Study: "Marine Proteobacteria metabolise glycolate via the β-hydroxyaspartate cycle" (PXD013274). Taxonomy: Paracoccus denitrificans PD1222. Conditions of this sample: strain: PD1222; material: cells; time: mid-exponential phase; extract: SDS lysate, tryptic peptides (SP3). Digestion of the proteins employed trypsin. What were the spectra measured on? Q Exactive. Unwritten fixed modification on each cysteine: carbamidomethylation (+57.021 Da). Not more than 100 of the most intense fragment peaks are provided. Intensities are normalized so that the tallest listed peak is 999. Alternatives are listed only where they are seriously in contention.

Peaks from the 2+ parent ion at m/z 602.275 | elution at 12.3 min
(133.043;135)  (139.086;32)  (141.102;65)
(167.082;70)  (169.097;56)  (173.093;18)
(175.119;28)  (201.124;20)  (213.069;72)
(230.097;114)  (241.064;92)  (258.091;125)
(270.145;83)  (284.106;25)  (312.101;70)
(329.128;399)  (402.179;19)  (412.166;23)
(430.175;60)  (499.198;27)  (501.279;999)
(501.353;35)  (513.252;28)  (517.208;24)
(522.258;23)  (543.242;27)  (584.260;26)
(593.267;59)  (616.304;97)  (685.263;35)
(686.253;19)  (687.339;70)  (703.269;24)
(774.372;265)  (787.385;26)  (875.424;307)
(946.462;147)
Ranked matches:
- CPATSADPATGR: very strong, 99%
Modifications: only the fixed ones
Calculated mass: 1202.5350 Da
Share of listed intensity explained: 87%
Bond coverage: 8 of 11
From protein: MOSC domain containing protein (Pden_0878, A1B0E5)
Position in protein: 203-214
Species: Paracoccus denitrificans
Observed mass: 1202.535 Da
Order taken from the database: P8-G11
Interpreted peaks: 133.043: a1, 141.102: PA-CO internal, 169.097: PA internal, 173.093: AT internal, 175.119: y1, 230.097: a2, 258.091: b2, 270.145: PAT internal, 329.128: b3, 402.179: a4, 412.166: b4-H2O, 430.175: b4, 499.198: b5-H2O, 501.279: y5, 513.252: y11-H2O²⁺, 517.208: b5, 522.258: y11²⁺, 543.242: PATSAD internal, 593.267: prec-H2O²⁺, 616.304: y6, 685.263: b7-H2O, 687.339: y7, 703.269: b7, 774.372: y8, 875.424: y9, 946.462: y10